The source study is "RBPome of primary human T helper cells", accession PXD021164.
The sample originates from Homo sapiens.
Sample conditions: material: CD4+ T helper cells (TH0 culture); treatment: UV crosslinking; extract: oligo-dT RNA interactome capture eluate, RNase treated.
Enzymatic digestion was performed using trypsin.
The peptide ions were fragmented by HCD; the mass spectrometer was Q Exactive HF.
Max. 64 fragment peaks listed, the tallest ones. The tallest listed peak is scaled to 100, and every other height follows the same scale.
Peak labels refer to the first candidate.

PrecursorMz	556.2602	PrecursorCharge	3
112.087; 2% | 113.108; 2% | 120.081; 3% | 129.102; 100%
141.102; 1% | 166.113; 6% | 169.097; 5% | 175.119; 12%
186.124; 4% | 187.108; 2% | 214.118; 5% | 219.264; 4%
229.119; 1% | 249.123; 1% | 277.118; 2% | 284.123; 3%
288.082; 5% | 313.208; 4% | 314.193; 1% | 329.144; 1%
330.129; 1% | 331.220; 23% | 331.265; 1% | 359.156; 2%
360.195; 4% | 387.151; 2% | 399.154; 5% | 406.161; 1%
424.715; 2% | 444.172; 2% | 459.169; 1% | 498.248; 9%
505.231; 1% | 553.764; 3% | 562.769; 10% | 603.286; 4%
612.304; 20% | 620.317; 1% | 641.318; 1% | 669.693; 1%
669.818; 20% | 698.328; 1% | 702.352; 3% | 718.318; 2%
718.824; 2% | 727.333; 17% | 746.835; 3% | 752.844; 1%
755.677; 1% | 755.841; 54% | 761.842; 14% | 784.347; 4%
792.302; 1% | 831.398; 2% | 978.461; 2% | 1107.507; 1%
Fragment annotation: y1 +R = 175.119, y2 +R = 331.220, y2(2+) = 166.113, y5 +SSD = 620.317, y6(2+) +V = 360.195, y7(2+) +E = 424.715, y8(2+) +F = 498.248, y9(2+) +E = 562.769, y10(2+) +V = 612.304, y11(2+) +D = 669.818, y12(2+) +D = 727.333, y13(2+) +G = 755.841, b2 +(cam)-VG = 214.118, b3 +D = 329.144, b4 +D = 444.172, b13(2+) = 746.835, y2-H2O = 313.208, y2-NH3 = 314.193, y5-NH3 = 603.286, y6-NH3 = 702.352, y7-NH3 = 831.398, y8-NH3 = 978.461, y9-NH3 = 1107.507, y9-H2O(2+) = 553.764, y12-NH3(2+) = 718.824, a1 = 129.102, a2 = 186.124, internal VS-H2O = 169.097, internal VS = 187.108, internal VE = 229.119, internal EF-CO = 249.123, internal EF = 277.118, internal GDD = 288.082, internal DDV = 330.129, internal GDDV = 387.151, internal EFE = 406.161, internal DDVE = 459.169, internal VEFE = 505.231, R-NH3 immonium = 112.087, F immonium = 120.081
Matches: {"(cam)-VGDDVEFEVSSDRR": 0.70}
Measured neutral mass: 1665.759 Da